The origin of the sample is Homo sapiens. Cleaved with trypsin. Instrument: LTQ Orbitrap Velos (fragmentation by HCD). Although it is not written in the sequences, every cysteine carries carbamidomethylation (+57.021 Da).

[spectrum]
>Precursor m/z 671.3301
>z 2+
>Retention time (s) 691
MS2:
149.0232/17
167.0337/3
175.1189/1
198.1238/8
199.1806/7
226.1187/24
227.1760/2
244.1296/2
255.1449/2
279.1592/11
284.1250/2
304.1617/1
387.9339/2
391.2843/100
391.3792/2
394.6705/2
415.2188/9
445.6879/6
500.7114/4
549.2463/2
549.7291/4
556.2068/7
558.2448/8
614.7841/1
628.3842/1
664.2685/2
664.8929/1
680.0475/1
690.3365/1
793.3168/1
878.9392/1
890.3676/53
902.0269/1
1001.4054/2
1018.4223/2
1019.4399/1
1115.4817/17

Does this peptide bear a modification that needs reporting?
No, nothing to report.

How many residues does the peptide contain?
Residue count: 11.

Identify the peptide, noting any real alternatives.
ILPQPEDMNER, confident

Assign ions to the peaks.
890.3676: y7, 1115.4817: y9, 558.2448: y9++, 199.1806: a2, 445.6879: y7++, 549.7291: y9-NH3++, 500.7114: y8-H2O++, 227.1760: b2, 549.2463: y4, 1018.4223: y8, 1001.4054: y8-NH3, 664.2685: y5, 793.3168: y6, 614.7841: y10++, 175.1189: y1, 304.1617: y2

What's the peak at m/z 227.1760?
m/z 227.1760 is assigned as b2, that is, the first 2 residues (IL), charge 1+.

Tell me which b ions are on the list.
b2.

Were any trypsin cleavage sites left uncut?
Count: 0.

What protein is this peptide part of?
Protein diaphanous homolog 1 (DIAPH1, O60610), residues 268 to 278.